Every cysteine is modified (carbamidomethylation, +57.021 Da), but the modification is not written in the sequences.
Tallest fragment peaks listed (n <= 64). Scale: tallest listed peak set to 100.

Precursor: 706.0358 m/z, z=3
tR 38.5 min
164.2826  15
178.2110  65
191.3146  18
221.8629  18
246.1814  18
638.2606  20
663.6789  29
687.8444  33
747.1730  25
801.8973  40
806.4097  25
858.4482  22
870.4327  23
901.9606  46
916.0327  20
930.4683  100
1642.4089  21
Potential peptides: {"AGKGSLVEMRPDDLAAQMVK": "90%"}
Theoretical neutral mass: 2115.0816 Da | Explained intensity: 57% | Bond coverage: 8 of 19 | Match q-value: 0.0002 | Source protein: Beta-ketoadipyl CoA thiolase (MSMEG_5273, A0R2Y1) | Protein's organism: Mycolicibacterium smegmatis | Neutral mass: 2115.086 Da | Order not fixed by the main ion series: A1-K3, V7-E8, M9-A16, V19-K20
Peaks accounted for: 246.1814: y2; 687.8444: y12^2+; 801.8973: y14^2+; 806.4097: b16^2+; 858.4482: y15^2+; 870.4327: b17^2+; 901.9606: y16^2+; 930.4683: y17^2+

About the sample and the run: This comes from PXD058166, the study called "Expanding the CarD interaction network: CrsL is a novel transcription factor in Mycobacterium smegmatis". Organism of origin: Mycolicibacterium smegmatis. Sample conditions: material: cells; genotype: wild type (untagged); time: stationary phase (24 h); medium: Middlebrook 7H9 with 0.2% glycerol and 0.05% Tween 80; extract: anti-FLAG immunoprecipitation eluate. Cleavage enzyme: trypsin. Fragmentation was carried out by HCD, with Orbitrap Fusion Lumos as the instrument.